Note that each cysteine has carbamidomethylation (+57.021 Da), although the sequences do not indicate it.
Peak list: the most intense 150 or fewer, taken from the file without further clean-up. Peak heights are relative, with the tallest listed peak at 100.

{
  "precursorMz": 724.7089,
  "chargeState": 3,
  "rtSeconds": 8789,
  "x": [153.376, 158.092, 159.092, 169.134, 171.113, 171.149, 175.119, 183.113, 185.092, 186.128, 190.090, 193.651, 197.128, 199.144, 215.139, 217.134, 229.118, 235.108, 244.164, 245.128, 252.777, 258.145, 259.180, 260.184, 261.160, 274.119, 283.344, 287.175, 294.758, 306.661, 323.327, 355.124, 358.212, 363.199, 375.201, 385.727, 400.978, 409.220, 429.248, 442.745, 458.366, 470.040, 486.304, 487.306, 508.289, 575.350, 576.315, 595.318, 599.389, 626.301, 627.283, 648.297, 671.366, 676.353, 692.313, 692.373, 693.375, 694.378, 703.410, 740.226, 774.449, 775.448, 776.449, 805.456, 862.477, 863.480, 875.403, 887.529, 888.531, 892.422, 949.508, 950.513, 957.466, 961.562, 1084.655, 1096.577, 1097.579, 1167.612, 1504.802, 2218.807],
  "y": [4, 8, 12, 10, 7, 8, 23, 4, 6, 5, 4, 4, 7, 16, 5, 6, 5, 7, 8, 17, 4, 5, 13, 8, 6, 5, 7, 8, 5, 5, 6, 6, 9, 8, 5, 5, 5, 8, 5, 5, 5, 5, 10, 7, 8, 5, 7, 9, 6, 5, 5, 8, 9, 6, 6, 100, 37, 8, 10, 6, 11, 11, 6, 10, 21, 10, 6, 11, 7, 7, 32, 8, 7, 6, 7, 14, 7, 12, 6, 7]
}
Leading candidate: LDNAAYPFLAFSGIPSVSFR
ID confidence: 0.99
Chemical formula: C103H150N24O28; Calculated mass: 2171.1051 Da; Precursor mass error: -0.1 ppm; Bond coverage: 13 of 19; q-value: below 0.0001; Neutral mass: 2171.105 Da; Order taken from the database: L1-D2, N3-Y6, P7-F8, S18-F19
Peak labels: y1-NH3 (158.092), int GI (171.113), y1 (175.119), int PS (185.092), int PF-CO (217.134), b2 (229.118), int AY (235.108), int PF (245.128), int SGI (258.145), int FL (261.160), int PFL (358.212), y3 (409.220), int PFLA (429.248), y4 (508.289), int PFLAF (576.315), y5 (595.318), b6 (648.297), y6 (692.373), y6 isotope (693.375), y6 2nd isotope (694.378), y7 (805.456), y8 (862.477), y8 isotope (863.480), b8 (892.422), y9 (949.508), y9 isotope (950.513), y10 (1096.577), y10 isotope (1097.579), y11 (1167.612)

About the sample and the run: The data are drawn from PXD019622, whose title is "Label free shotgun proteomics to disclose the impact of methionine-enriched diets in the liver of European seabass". The sample comes from Dicentrarchus labrax. The sample: material: liver; time: 85 days of feeding. The digest was prepared with trypsin. Recorded on Q Exactive.